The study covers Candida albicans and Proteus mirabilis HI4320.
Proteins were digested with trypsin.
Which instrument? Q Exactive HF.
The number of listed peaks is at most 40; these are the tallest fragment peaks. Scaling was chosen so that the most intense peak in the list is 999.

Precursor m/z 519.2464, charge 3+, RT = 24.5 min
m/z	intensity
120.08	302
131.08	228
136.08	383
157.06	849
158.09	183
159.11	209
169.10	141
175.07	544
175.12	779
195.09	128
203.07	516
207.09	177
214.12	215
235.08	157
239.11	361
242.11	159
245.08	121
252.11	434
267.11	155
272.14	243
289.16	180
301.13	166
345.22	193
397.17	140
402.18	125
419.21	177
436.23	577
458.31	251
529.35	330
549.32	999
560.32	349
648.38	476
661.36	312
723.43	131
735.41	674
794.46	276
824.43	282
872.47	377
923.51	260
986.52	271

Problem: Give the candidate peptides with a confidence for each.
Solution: SDETHNHSVLFNR
Conf.: confident, 99%

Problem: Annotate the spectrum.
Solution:
y1	175.12
y2	289.16
y3	436.23
y4	549.32
y5	648.38
y6	735.41
y7	872.47
y8	986.52
b2	203.07
y1-NH3	158.09
y2-NH3	272.14
y3-NH3	419.21
a2	175.07
int(TH)	239.11
int(DE)	245.08
int(HN)	252.11
imm. F	120.08
Likely interfering peptide: ASTAYHEAGHAIIGR [z=3] - y3 345.22, y4 458.31, y5 529.35, y7 723.43, y8 794.46, y9 923.51